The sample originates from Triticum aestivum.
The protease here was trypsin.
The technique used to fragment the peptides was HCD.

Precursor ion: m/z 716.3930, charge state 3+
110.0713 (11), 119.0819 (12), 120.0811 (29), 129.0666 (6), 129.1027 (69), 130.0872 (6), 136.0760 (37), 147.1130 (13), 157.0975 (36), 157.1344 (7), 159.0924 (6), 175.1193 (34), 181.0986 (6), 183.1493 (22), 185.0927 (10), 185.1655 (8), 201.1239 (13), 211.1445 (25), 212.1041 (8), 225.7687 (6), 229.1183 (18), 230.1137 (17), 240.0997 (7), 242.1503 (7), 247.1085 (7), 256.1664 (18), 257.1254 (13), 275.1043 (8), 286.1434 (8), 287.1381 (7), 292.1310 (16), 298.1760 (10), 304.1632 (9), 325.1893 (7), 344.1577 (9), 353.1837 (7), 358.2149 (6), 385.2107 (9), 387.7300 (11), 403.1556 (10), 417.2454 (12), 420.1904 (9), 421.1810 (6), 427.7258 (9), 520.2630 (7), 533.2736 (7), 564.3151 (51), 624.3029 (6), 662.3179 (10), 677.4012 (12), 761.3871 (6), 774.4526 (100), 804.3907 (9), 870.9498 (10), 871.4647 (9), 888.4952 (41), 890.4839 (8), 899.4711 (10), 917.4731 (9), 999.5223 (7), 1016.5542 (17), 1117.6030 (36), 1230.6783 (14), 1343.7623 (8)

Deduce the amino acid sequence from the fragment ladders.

Precursor neutral mass is 2146.157 Da (m/z 716.3930, charge state 3+).

y series, reading in from the C-terminus, initial value water plus a proton (19.018):
y1 175.1193: +156.1015 = R
y2 304.1632: +129.0439 = E
y3 417.2454: +113.0822 = L/I
y4 564.3151: +147.0697 = F
y5 677.4012: +113.0861 = L/I
y6 774.4526: +97.0514 = P
y7 888.4952: +114.0426 = N
y8 1016.5542: +128.0590 = Q
y9 1117.6030: +101.0488 = T
y10 1230.6783: +113.0753 = L/I
y11 1343.7623: +113.0840 = L/I
Gap between the last y ion and the whole peptide (MH+): 803.40 = a gap of unknown composition

b series, read from the N-terminus, beginning at a proton (1.007):
b(n) 157.0975: +156.0902 = a gap that could be R, or G + V
b(n) 256.1664: +99.0689 = V
b(n) 385.2107: +129.0443 = E
b(n) 804.3907: +419.1800 = a gap of unknown composition
b(n) 917.4731: +113.0824 = L/I

These steps get as far as <156.0902>VE<419.1800>LLTQNPLFLER, leaving the gaps open. L = Leu or Ile.

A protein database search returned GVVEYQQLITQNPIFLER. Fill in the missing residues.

156.0902: GV, 156.090 by calculation
419.1800: YQQ, 419.180 by calculation
Total: 2146.142 Da calculated, 2146.157 Da from the precursor.

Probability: 0.90
Fragment matches:
- 774.4526: y6
- 129.1027: a2
- 564.3151: y4
- 888.4952: y7
- 136.0760: Imm-Y
- 157.0975: b2
- 1117.6030: y9
- 175.1193: y1
- 120.0811: Imm-F
- 211.1445: PI internal
- 183.1493: PI-CO internal
- 229.1183: VE internal
- 256.1664: b3
- 230.1137: TQ internal
- 1016.5542: y8
- 292.1310: YQ internal
- 1230.6783: y10
- 201.1239: VE-CO internal
- 257.1254: QQ internal
- 677.4012: y5
- 417.2454: y3
- 387.7300: y6 2+
- 899.4711: b8-H2O
- 420.1904: YQQ internal
- 385.2107: b4
- 917.4731: b8
- 304.1632: y2
- 344.1577: TQN internal
- 871.4647: y7-NH3
- 804.3907: b7
- 1343.7623: y11
- 212.1041: NP internal
- 999.5223: y8-NH3
- 325.1893: NPI internal
- 242.1503: QL internal
- 533.2736: YQQL internal
- 287.1381: y2-NH3
- 358.2149: PIF internal